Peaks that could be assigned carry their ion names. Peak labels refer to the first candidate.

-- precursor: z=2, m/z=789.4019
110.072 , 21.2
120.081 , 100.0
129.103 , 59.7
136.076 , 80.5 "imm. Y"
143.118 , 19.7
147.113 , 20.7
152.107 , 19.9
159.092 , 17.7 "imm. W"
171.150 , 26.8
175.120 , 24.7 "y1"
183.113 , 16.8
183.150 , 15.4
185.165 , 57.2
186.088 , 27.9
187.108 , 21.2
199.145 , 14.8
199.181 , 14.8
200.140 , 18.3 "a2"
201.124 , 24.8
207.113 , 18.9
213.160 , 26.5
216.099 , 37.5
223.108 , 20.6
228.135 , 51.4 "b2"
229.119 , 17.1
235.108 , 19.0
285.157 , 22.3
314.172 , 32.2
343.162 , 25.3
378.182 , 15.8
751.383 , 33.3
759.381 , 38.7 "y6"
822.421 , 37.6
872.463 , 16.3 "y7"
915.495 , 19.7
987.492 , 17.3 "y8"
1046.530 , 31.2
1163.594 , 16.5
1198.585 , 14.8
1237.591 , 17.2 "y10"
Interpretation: LNLSYDLPDSWVR 99%
Modifications: none | Monoisotopic mass: 1576.7886 Da | Precursor error: +0.4 ppm | Explained intensity: 25% | Neutral mass: 1576.789 Da

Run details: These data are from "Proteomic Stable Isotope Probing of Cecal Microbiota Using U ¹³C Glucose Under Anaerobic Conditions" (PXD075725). Experimental condition: organism: mouse cecal microbiota; treatment: 100% U-13C glucose labelling; medium: deoxygenated M9 medium with 0.3 g/L sodium thioglycolate; setting: anaerobic incubation. Proteins were cut into peptides with trypsin. MS/MS on Orbitrap Fusion Lumos, fragmentation by HCD.